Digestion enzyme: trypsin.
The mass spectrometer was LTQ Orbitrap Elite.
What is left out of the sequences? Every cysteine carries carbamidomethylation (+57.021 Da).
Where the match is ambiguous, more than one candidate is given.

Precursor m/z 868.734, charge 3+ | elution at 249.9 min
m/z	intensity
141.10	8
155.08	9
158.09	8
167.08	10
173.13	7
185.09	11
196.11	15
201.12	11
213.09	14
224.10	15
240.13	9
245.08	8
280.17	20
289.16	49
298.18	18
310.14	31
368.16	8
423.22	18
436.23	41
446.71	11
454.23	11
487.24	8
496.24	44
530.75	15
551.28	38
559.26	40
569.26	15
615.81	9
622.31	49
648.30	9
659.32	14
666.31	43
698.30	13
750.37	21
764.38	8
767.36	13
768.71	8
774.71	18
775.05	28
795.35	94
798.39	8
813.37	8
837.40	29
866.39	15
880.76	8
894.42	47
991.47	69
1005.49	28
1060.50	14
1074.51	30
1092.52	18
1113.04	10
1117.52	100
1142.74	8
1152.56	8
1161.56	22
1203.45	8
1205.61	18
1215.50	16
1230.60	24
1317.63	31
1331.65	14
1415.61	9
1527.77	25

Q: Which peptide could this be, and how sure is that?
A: [+42.0106]-AAPPDLQDEPLSLGS[+79.9663]PGSQWFGGR (confidence 0.99)

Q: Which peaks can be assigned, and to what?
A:
| m/z | ion |
|---|---|
| 155.08 | internal PG |
| 158.09 | y1-NH3 |
| 167.08 | b2-H2O |
| 173.13 | internal LS-CO |
| 185.09 | b2 |
| 201.12 | internal LS |
| 213.09 | internal PD |
| 245.08 | internal DE |
| 280.17 | internal PLS-H2O |
| 289.16 | y3 |
| 298.18 | internal PLS |
| 310.14 | internal PPD |
| 423.22 | internal PPDL |
| 436.23 | y4 |
| 454.23 | internal PDLQ |
| 487.24 | y9-H2O++ |
| 496.24 | y9++ |
| 530.75 | y10-H3PO4++ |
| 551.28 | internal PPDLQ |
| 559.26 | y11-H3PO4++ |
| 569.26 | internal PDLQD |
| 615.81 | y12-H3PO4++ |
| 622.31 | y5 |
| 659.32 | y13-H3PO4++ |
| 666.31 | internal PPDLQD |
| 698.30 | internal PDLQDE |
| 750.37 | y6 |
| 764.38 | y15-H3PO4++ |
| 813.37 | y15++ |
| 837.40 | y7 |
| 894.42 | y8 |
| 991.47 | y9 |
| 1060.50 | y10-H3PO4 |
| 1113.04 | y21-H3PO4++ |
| 1117.52 | y11-H3PO4 |
| 1161.56 | y22-H3PO4++ |
| 1215.50 | y11 |
| 1230.60 | y12-H3PO4 |
| 1317.63 | y13-H3PO4 |
| 1415.61 | y13 |
| 1527.77 | y15-H3PO4 |